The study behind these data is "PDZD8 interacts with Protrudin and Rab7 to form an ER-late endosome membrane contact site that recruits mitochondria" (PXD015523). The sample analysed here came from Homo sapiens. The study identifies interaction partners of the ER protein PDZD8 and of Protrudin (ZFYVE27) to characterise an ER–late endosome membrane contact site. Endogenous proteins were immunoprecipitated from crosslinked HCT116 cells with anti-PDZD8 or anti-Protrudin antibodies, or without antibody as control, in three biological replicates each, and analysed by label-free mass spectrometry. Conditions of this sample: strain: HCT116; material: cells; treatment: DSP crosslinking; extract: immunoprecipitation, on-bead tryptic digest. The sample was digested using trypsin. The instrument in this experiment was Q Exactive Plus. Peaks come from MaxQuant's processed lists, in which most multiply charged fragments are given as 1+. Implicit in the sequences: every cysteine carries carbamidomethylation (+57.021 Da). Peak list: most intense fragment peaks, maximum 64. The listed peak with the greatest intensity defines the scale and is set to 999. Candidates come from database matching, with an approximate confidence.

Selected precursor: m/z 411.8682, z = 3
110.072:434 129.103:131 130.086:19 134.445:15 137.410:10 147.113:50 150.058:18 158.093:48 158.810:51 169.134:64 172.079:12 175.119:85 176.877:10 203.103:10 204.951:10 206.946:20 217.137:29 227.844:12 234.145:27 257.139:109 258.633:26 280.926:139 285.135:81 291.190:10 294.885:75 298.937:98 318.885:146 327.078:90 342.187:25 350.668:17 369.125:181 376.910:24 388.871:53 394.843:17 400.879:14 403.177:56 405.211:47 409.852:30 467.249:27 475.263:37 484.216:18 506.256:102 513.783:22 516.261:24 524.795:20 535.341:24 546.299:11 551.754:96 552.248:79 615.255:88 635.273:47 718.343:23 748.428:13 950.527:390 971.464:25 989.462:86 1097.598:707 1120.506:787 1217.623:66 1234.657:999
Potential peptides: {"IMRDPDTGNSK": 0.99}
Intensity explained: 27%
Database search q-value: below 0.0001
Protein match: Splicing factor 3B subunit 4 (SF3B4, Q15427)
Organism: Homo sapiens
Observed mass: 1232.583 Da
Order not shown by the fragments: R3-D4, P5-D6, G8-N9
Fragment matches:
129.103  y1-H2O
130.086  y1-NH3
147.113  y1
217.137  a2
234.145  y2
258.633  b4²⁺
350.668  y7-H2O²⁺
403.177  internal MRD
405.211  y4
484.216  internal RDPD
506.256  y5
516.261  b4
551.754  y10-H2O²⁺
552.248  y10-NH3²⁺
718.343  y7
971.464  y9-H2O
989.462  y9
1120.506  y10